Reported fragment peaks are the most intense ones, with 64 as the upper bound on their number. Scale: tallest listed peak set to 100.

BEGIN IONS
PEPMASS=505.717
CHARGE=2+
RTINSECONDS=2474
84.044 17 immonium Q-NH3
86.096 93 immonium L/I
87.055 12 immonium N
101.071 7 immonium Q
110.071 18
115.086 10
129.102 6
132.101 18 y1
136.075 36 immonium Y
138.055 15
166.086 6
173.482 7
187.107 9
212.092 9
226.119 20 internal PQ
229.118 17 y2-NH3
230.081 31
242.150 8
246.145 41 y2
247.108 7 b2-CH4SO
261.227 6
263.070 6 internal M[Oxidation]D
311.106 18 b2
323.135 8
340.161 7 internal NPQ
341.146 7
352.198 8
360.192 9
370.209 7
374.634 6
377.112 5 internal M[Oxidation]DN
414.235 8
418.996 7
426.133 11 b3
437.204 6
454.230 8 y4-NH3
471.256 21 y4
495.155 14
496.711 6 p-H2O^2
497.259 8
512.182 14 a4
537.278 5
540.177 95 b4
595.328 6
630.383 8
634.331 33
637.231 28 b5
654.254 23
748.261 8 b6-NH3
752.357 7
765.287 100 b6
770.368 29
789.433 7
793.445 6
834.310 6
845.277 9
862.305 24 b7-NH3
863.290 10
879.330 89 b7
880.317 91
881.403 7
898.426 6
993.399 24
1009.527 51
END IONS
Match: YM[Oxidation]DNPQNL [firm, 99%]
Mods: oxidation on M2
Theoretical neutral mass: 1009.4175 Da
Bond coverage: 6 of 7
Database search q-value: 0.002
Precursor neutral mass: 1009.419 Da
Order not fixed by the main ion series: Y1-M2

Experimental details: Species of origin: Homo sapiens. Enzyme: none (no digestion step). The instrument in this experiment was Orbitrap Fusion.